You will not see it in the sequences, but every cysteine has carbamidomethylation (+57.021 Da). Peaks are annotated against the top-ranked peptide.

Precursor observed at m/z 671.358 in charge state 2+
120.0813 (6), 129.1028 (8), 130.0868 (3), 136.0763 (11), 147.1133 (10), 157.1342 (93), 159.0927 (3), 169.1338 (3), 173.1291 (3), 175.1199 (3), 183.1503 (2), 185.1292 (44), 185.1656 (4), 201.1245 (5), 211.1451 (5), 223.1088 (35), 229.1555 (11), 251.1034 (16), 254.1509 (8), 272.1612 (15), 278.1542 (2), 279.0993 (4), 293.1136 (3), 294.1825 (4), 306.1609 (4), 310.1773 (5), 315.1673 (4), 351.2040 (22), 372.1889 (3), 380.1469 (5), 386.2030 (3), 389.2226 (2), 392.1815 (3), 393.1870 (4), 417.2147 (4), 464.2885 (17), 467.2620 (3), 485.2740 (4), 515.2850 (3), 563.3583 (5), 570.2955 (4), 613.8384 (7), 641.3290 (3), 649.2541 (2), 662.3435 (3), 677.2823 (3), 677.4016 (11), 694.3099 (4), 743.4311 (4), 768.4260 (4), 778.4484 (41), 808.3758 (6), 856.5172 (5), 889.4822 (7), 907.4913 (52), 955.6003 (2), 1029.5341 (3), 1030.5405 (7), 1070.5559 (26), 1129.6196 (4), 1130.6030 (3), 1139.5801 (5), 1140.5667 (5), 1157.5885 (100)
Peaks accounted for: y1 = 147.1133 | y2 = 294.1825 | y3 = 351.2040 | y4 = 464.2885 | y5 = 563.3583 | y6 = 677.4016 | y7 = 778.4484 | y8 = 907.4913 | y9 = 1070.5559 | y10 = 1157.5885 | b2 = 185.1292 | b3 = 272.1612 | y1-H2O = 129.1028 | y1-NH3 = 130.0868 | y8-H2O = 889.4822 | y10-H2O = 1139.5801 | y10-NH3 = 1140.5667 | y10-H2O++ = 570.2955 | b3-H2O = 254.1509 | b4-H2O = 417.2147 | a2 = 157.1342 | int(IS-CO) = 173.1291 | int(IS) = 201.1245 | int(SY-CO) = 223.1088 | int(SY) = 251.1034 | int(YE) = 293.1136 | int(TNV) = 315.1673 | int(SYE) = 380.1469 | immonium F = 120.0813 | immonium Y = 136.0763
Possible peptides:
1. AISYETNVLGFK | confident
Molecular formula: C62H96N14O19; Theoretical neutral mass: 1340.6976 Da; Bond coverage: 10 of 11; Source protein: Tubby-related protein 3 (TULP3, O75386); Organism: Homo sapiens; Observed mass: 1340.701 Da

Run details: The sample under study is from Homo sapiens. Spectra were acquired by HCD fragmentation.